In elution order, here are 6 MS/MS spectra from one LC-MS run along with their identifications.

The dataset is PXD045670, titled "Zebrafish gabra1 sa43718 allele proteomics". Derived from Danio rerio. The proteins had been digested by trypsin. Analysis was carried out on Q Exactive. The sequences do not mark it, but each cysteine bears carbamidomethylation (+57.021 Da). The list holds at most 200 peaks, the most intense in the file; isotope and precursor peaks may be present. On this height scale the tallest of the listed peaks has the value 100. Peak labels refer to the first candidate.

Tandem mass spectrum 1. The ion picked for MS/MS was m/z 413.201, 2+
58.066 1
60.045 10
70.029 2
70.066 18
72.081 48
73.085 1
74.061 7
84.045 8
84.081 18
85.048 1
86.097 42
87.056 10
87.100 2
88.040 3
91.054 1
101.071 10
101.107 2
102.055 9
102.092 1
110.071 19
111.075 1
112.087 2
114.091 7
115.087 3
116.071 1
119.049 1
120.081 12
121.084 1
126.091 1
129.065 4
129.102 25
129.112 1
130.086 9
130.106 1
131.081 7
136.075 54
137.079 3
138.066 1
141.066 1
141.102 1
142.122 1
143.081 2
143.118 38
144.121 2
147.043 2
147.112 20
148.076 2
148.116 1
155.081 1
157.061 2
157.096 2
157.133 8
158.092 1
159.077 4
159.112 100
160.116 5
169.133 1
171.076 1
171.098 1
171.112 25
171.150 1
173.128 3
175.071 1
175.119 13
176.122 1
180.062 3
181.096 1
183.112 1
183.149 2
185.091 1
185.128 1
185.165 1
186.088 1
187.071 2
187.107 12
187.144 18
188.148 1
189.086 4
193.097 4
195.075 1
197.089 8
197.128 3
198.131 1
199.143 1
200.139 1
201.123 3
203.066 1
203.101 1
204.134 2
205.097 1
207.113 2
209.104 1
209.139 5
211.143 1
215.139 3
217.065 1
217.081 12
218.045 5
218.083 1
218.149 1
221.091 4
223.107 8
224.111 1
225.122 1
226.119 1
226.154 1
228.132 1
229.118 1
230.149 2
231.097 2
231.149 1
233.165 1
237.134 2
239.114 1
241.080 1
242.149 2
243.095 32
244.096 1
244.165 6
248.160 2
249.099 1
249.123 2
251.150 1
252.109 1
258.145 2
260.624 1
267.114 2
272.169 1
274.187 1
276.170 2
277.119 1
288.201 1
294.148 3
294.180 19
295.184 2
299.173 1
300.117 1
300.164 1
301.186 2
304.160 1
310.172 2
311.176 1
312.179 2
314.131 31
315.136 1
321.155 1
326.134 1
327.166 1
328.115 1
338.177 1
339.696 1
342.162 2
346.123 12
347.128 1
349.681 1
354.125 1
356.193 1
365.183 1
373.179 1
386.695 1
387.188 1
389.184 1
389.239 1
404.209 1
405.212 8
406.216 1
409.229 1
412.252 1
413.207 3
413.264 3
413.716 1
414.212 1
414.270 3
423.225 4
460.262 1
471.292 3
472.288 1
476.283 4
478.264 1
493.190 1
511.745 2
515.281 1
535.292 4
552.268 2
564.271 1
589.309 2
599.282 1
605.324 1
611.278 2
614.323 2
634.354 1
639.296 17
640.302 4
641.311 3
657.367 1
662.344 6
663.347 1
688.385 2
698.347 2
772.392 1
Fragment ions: 147.112 -> y1; 294.180 -> y2; 423.225 -> y3; 552.268 -> y4; 639.296 -> y5; 187.107 -> b2; 129.102 -> y1-H2O; 130.086 -> y1-NH3; 276.170 -> y2-H2O; 405.212 -> y3-H2O; 60.045 -> a1; 159.112 -> a2; 328.115 -> internal-SEE-H2O; 346.123 -> internal-SEE; 493.190 -> internal-SEEF; 72.081 -> imm. V; 84.045 -> imm. E-H2O; 84.081 -> imm. K-NH3; 101.107 -> imm. K; 102.055 -> imm. E; 120.081 -> imm. F; 73.085 -> imm. V iso1; 85.048 -> imm. E-H2O iso1; 121.084 -> imm. F iso1; 130.106 -> y1-H2O iso1; 148.116 -> y1 iso1; 160.116 -> a2 iso1; 295.184 -> y2 iso1; 347.128 -> internal-SEE iso1; 406.216 -> y3-H2O iso1; 640.302 -> y5 iso1; 641.311 -> y5 iso2
Hits: {"SVSEEFK": "99%"}
Modifications: none
Molecular formula: C36H56N8O14
Protein: Far upstream element-binding protein 1 isoform X1 (fubp1, A0AB32TXQ2)
Location: 89-95
Residues whose order the peaks leave open: S1-V2

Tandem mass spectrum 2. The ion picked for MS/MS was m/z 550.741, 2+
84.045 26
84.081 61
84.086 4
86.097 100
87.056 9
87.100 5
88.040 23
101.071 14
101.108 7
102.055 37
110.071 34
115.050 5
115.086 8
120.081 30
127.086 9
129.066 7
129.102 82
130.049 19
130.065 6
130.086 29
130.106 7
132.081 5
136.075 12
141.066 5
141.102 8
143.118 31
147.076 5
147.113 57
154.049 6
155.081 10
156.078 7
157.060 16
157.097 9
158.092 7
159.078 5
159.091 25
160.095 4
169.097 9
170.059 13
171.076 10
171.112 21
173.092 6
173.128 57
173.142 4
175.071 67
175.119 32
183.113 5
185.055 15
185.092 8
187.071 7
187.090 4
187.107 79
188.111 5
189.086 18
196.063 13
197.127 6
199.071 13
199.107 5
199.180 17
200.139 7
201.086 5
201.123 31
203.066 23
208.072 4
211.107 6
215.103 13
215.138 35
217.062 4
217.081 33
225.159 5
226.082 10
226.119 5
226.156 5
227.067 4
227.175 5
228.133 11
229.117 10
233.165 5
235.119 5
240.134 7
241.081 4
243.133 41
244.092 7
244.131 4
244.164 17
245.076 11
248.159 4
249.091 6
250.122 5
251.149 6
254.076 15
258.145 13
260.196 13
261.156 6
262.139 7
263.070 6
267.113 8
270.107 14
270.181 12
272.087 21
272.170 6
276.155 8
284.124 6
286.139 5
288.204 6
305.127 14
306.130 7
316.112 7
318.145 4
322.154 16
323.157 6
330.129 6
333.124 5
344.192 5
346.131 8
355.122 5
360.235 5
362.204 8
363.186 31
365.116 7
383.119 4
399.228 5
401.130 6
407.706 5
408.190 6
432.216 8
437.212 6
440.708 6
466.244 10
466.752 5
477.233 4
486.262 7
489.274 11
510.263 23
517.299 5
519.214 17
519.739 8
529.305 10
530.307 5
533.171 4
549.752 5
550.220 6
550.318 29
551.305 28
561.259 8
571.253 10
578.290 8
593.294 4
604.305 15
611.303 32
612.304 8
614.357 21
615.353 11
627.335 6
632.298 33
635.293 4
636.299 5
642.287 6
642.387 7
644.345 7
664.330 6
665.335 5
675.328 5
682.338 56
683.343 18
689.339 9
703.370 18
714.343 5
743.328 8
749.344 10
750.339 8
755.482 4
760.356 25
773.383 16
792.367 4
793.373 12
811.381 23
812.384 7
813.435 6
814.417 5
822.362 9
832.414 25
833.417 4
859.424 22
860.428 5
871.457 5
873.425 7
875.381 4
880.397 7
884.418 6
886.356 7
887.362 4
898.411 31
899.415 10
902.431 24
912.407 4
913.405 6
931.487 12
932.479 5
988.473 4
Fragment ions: 147.113 -> y1; 276.155 -> y2; 363.186 -> y3; 611.303 -> y5; 682.338 -> y6; 811.381 -> y7; 898.411 -> y8; 203.066 -> b2; 129.102 -> y1-H2O; 130.086 -> y1-NH3; 258.145 -> y2-H2O; 593.294 -> y5-H2O; 664.330 -> y6-H2O; 793.373 -> y7-H2O; 880.397 -> y8-H2O; 440.708 -> y8-H2O 2+; 185.055 -> b2-H2O; 272.087 -> b3-H2O; 401.130 -> b4-H2O; 88.040 -> a1; 175.071 -> a2; 84.045 -> imm. E-H2O; 84.081 -> imm. K-NH3; 101.108 -> imm. K; 102.055 -> imm. E; 120.081 -> imm. F; 612.304 -> y5 iso1; 665.335 -> y6-H2O iso1; 683.343 -> y6 iso1; 812.384 -> y7 iso1; 899.415 -> y8 iso1
Hits: {"DSSEATFSEK": "99%"}
Modifications: none
Molecular formula: C45H69N11O21
Protein: Microtubule-associated protein 1A isoform X1 (map1aa, A0A8M1QUZ1)
Location: 1505-1514
Residues whose order the peaks leave open: D1-S2, T6-F7

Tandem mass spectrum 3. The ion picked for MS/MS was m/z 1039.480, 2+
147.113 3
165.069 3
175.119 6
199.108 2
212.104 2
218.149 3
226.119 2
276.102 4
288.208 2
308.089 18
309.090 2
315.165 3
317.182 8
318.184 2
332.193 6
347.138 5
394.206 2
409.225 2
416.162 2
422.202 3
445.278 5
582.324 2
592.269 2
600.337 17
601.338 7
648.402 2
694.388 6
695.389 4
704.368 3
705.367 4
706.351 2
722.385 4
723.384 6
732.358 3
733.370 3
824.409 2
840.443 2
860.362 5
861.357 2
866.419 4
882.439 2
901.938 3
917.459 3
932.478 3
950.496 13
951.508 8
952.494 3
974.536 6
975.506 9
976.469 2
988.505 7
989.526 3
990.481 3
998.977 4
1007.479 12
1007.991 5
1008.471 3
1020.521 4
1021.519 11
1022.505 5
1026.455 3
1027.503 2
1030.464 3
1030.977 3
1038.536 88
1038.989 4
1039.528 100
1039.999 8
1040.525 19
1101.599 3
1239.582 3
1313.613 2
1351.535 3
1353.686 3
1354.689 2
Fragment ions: 147.113 -> y1; 218.149 -> y2; 332.193 -> y3; 445.278 -> y4; 917.459 -> y8; 988.505 -> y9; 1101.599 -> y10; 1353.686 -> y12; 866.419 -> y15 2+; 901.938 -> y16 2+; 276.102 -> b2; 347.138 -> b3; 315.165 -> y3-NH3; 732.358 -> y13-H2O 2+; 212.104 -> b2-CH4SO; 416.162 -> b4-H2O; 1007.479 -> precursor-CH4SO 2+; 1354.689 -> y12 iso1
Hits: {"M(+15.99)QASYQDHLAESQQLNAK": "99%"}
Modifications: oxidation on M1
Molecular formula: C86H136N26O32S
Protein: Ribosome-binding protein 1a (rrbp1a, B8A4D7)
Location: 621-638
Residues whose order the peaks leave open: M1-Q2, S4-Q6, D7-H8, E11-Q14

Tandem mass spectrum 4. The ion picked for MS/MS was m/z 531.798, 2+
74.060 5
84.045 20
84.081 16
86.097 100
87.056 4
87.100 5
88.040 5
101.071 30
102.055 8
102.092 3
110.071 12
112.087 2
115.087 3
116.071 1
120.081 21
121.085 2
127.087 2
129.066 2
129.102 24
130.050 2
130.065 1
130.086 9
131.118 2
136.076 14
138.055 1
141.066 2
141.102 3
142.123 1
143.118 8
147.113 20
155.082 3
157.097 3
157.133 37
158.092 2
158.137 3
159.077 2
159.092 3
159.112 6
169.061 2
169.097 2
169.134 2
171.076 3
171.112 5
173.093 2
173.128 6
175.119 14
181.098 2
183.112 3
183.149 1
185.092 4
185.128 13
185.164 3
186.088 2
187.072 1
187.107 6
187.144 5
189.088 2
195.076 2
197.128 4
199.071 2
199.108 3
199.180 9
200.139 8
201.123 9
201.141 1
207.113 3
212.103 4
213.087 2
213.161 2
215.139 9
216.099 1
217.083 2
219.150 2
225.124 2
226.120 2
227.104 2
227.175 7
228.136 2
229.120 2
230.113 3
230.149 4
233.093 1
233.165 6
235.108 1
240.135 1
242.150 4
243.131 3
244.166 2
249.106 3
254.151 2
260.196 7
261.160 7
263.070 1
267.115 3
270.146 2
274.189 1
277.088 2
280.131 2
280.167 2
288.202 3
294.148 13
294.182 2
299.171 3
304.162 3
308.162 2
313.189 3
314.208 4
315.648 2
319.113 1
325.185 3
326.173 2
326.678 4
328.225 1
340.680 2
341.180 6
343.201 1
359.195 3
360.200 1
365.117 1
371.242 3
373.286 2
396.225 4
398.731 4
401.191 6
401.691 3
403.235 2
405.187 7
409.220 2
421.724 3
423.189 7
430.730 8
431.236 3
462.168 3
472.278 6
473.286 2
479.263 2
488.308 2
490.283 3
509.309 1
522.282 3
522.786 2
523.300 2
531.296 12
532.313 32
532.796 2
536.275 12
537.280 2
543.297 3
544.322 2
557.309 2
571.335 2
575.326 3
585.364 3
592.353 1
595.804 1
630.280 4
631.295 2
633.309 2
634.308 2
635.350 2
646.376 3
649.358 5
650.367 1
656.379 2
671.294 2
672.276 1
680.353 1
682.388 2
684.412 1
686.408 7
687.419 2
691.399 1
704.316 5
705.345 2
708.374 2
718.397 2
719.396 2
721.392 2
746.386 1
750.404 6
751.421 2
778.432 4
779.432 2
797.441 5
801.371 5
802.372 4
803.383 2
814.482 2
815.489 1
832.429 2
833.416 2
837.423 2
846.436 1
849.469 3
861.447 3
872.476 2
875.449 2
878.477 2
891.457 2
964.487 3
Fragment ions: 147.113 -> y1; 294.148 -> y2; 423.189 -> y3; 536.275 -> y4; 649.358 -> y5; 325.185 -> y5 2+; 750.404 -> y6; 185.128 -> b2; 313.189 -> b3; 129.102 -> y1-H2O; 130.086 -> y1-NH3; 230.149 -> y2-CH4SO; 359.195 -> y3-CH4SO; 472.278 -> y4-CH4SO; 585.364 -> y5-CH4SO; 686.408 -> y6-CH4SO; 430.730 -> y7-H2O 2+; 396.225 -> b4-H2O; 509.309 -> b5-H2O; 157.133 -> a2; 328.225 -> internal-TII; 74.060 -> imm. T; 84.045 -> imm. E-H2O; 84.081 -> imm. K-NH3; 86.097 -> imm. L/I; 101.071 -> imm. Q; 102.055 -> imm. E; 87.100 -> imm. L/I iso1; 158.137 -> a2 iso1; 360.200 -> y3-CH4SO iso1; 431.236 -> y7-H2O 2+ iso1; 473.286 -> y4-CH4SO iso1; 537.280 -> y4 iso1; 650.367 -> y5 iso1
Hits: {"ALQTIIEM(+15.99)K": "99%"}
Modifications: oxidation on M8
Molecular formula: C46H83N11O15S
Protein: ERC protein 2 isoform X1 (erc2, A0AB32U3W7)
Location: 390-398
Residues whose order the peaks leave open: A1-L2

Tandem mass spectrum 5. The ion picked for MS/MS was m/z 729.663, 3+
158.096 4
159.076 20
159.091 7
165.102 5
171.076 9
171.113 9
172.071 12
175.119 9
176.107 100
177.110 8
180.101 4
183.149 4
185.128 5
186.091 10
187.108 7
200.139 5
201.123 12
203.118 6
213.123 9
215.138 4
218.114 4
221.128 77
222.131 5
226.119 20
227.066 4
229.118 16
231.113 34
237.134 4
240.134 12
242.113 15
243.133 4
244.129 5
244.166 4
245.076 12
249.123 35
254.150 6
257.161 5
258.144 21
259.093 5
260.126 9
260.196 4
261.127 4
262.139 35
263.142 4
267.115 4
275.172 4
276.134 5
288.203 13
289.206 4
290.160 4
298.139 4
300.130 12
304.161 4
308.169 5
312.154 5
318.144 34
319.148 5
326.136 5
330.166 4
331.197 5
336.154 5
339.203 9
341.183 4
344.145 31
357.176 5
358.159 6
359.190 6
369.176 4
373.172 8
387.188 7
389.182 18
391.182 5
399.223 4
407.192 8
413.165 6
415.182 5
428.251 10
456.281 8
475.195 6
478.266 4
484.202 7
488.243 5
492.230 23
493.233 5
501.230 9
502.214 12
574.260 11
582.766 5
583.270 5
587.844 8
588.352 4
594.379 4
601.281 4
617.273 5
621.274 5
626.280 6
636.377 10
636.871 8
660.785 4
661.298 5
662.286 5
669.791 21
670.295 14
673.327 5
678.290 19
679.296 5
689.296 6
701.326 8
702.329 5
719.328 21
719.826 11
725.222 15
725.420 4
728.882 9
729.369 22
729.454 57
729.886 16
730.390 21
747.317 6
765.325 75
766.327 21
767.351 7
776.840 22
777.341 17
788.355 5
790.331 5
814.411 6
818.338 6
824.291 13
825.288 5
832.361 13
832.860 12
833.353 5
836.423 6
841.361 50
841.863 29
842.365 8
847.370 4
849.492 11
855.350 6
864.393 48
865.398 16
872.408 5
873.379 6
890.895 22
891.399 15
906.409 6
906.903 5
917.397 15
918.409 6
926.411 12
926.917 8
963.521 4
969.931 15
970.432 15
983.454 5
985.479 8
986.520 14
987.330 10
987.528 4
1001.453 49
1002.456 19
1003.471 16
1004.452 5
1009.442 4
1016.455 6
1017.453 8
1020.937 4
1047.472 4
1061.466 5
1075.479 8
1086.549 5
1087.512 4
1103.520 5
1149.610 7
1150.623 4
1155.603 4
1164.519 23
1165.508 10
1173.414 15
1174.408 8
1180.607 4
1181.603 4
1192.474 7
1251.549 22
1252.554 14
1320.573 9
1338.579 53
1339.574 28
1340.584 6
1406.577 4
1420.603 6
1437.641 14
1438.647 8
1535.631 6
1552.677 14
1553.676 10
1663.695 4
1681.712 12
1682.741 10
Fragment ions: 262.139 -> y2; 391.182 -> y3; 492.230 -> y4; 621.274 -> y5; 678.290 -> y6; 765.325 -> y7; 864.393 -> y8; 1001.453 -> y9; 501.230 -> y9 2+; 1164.519 -> y10; 582.766 -> y10 2+; 1251.549 -> y11; 626.280 -> y11 2+; 1338.579 -> y12; 669.791 -> y12 2+; 1437.641 -> y13; 719.328 -> y13 2+; 1552.677 -> y14; 776.840 -> y14 2+; 1681.712 -> y15; 841.361 -> y15 2+; 890.895 -> y16 2+; 926.411 -> y17 2+; 969.931 -> y18 2+; 249.123 -> b2; 336.154 -> b3; 407.192 -> b4; 1020.937 -> b19 2+; 244.129 -> y2-H2O; 373.172 -> y3-H2O; 747.317 -> y7-H2O; 847.370 -> y8-NH3; 617.273 -> y11-H2O 2+; 1320.573 -> y12-H2O; 660.785 -> y12-H2O 2+; 1663.695 -> y15-H2O; 832.361 -> y15-H2O 2+; 231.113 -> b2-H2O; 318.144 -> b3-H2O; 389.182 -> b4-H2O; 221.128 -> a2; 159.076 -> internal-SA; 171.113 -> internal-AV; 187.108 -> internal-VS; 201.123 -> internal-VE-CO; 227.066 -> internal-ED-H2O; 229.118 -> internal-VE; 237.134 -> internal-HV; 240.134 -> internal-SAV-H2O; 242.113 -> internal-TSA-H2O; 245.076 -> internal-ED; 258.144 -> internal-SAV; 260.126 -> internal-TSA; 326.136 -> internal-VED-H2O; 344.145 -> internal-VED; 359.190 -> internal-TSAV; 387.188 -> internal-SAVE; 415.182 -> internal-AVED; 475.195 -> internal-SSYH; 222.131 -> a2 iso1; 263.142 -> y2 iso1; 319.148 -> b3-H2O iso1; 493.233 -> y4 iso1; 583.270 -> y10 2+ iso1; 670.295 -> y12 2+ iso1; 679.296 -> y6 iso1; 719.826 -> y13 2+ iso1; 766.327 -> y7 iso1; 777.341 -> y14 2+ iso1; 832.860 -> y15-H2O 2+ iso1; 841.863 -> y15 2+ iso1; 842.365 -> y15 2+ iso2; 865.398 -> y8 iso1; 891.399 -> y16 2+ iso1; 926.917 -> y17 2+ iso1; 970.432 -> y18 2+ iso1; 1002.456 -> y9 iso1; 1252.554 -> y11 iso1; 1339.574 -> y12 iso1; 1340.584 -> y12 iso2; 1438.647 -> y13 iso1; 1553.676 -> y14 iso1
Hits: {"FTSAVEDVSSYHVSGETEDK": "99%"}
Modifications: none
Molecular formula: C93H139N23O38
Protein: Cadherin-17 precursor (cdh17, A0AB13A8W0)
Location: 48-67
Residues whose order the peaks leave open: F1-T2

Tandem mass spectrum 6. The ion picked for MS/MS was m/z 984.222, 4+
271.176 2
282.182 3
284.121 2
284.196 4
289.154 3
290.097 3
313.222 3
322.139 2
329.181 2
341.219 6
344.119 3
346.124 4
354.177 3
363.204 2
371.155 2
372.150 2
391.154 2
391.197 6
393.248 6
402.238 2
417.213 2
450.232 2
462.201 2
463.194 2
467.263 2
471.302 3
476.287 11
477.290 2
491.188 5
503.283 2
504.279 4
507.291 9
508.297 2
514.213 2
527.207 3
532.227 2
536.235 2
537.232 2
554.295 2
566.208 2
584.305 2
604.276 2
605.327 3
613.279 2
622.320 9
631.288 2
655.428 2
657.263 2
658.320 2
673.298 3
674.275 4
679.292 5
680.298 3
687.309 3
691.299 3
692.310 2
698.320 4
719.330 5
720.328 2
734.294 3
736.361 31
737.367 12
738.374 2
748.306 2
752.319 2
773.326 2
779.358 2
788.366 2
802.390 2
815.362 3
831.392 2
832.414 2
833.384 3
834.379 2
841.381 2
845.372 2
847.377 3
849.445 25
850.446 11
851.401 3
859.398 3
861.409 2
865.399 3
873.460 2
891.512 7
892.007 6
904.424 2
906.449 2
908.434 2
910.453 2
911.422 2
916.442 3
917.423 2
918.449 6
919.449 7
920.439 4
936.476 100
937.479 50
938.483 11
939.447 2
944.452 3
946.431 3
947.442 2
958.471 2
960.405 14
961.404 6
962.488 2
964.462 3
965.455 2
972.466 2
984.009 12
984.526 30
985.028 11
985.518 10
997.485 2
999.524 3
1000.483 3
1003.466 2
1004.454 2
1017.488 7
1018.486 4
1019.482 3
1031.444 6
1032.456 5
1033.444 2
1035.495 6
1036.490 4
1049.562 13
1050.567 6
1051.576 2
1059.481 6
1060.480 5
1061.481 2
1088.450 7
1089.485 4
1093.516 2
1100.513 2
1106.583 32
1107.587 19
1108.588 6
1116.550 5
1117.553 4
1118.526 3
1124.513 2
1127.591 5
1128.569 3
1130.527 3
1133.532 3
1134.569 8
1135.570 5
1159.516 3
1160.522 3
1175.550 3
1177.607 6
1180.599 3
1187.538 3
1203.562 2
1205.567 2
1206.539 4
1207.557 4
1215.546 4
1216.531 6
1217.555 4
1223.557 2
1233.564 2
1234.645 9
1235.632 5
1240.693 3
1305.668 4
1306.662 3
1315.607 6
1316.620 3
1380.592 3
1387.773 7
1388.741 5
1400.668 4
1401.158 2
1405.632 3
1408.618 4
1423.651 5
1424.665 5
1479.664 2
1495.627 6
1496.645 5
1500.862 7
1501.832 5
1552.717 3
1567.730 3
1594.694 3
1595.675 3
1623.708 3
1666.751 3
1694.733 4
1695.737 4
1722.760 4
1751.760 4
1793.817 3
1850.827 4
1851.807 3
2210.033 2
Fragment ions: 393.248 -> y3; 507.291 -> y4; 622.320 -> y5; 736.361 -> y6; 849.445 -> y7; 936.476 -> y8; 1049.562 -> y9; 1106.583 -> y10; 1177.607 -> y11; 1234.645 -> y12; 1305.668 -> y13; 1400.668 -> y27 2+; 1217.555 -> y35 3+; 284.196 -> b3; 341.219 -> b4; 504.279 -> b5; 605.327 -> b6; 1035.495 -> b10; 1134.569 -> b11; 1423.651 -> b14; 719.330 -> y6-NH3; 832.414 -> y7-NH3; 918.449 -> y8-H2O; 919.449 -> y8-NH3; 1124.513 -> y22-NH3 2+; 831.392 -> b8-H2O; 1017.488 -> b10-H2O; 1116.550 -> b11-H2O; 1405.632 -> b14-H2O; 1552.717 -> b15-H2O; 313.222 -> a4; 476.287 -> a5; 290.097 -> internal-SSD; 322.139 -> internal-GYT; 329.181 -> internal-AGIS; 344.119 -> internal-NDN; 346.124 -> internal-TED; 491.188 -> internal-NDNF; 477.290 -> a5 iso1; 508.297 -> y4 iso1; 720.328 -> y6-NH3 iso1; 737.367 -> y6 iso1; 738.374 -> y6 iso2; 850.446 -> y7 iso1; 937.479 -> y8 iso1; 938.483 -> y8 iso2; 1018.486 -> b10-H2O iso1; 1019.482 -> b10-H2O iso2; 1036.490 -> b10 iso1; 1050.567 -> y9 iso1; 1051.576 -> y9 iso2; 1107.587 -> y10 iso1; 1108.588 -> y10 iso2; 1117.553 -> b11-H2O iso1; 1135.570 -> b11 iso1; 1306.662 -> y13 iso1; 1401.158 -> y27 2+ iso1; 1424.665 -> b14 iso1
Hits: {"GILGYTEDSVVSSDFVGDTHSSIFDAGAGISLNDNFVK": "90%"}
Modifications: none
Molecular formula: C173H261N43O62
Protein: Glyceraldehyde-3-phosphate dehydrogenase 2 (gapdh-2, Q5MJ86)
Location: 272-309
Residues whose order the peaks leave open: G1-L3, E7-V10, S12-D14, F15-D25, F36-K38